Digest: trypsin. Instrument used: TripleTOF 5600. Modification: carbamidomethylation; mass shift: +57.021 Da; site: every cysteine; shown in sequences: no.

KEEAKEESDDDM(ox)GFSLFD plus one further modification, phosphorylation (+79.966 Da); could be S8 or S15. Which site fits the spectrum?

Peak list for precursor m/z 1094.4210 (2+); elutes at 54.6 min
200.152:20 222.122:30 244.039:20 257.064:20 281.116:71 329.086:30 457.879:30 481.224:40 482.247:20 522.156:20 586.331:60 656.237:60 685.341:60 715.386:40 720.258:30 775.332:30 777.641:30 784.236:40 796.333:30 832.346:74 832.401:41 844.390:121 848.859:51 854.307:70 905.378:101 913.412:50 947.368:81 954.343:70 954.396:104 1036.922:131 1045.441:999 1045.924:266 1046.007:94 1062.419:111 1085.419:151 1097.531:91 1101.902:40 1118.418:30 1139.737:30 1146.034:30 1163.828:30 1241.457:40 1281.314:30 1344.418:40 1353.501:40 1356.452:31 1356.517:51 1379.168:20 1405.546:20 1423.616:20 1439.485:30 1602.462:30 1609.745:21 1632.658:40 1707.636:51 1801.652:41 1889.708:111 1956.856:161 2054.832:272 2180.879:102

The peptide is KEEAKEES(ph)DDDM(ox)GFSLFD; the site is S8. Fits S8, not S15: y7+ at 832.346, y8+ at 947.368 and y9+ at 1062.419.

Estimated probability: 99%
Labelled peaks: 281.116: y2+; 481.224: y4+; 832.346: y7+; 947.368: y8+; 1062.419: y9+; 1344.418: y11+; 1801.652: y15+; 586.331: b5+; 844.390: b7+; 1241.457: b10+; 1707.636: b14+; 854.307: b14++; 2054.832: b17+; 1632.658: y14-H3PO4+; 913.412: b8-H3PO4+; 1405.546: b12-H3PO4+; 1889.708: b16-H2O+; 905.378: b16-H3PO4++; 1045.441: p-H3PO4++; 1085.419: p-H2O++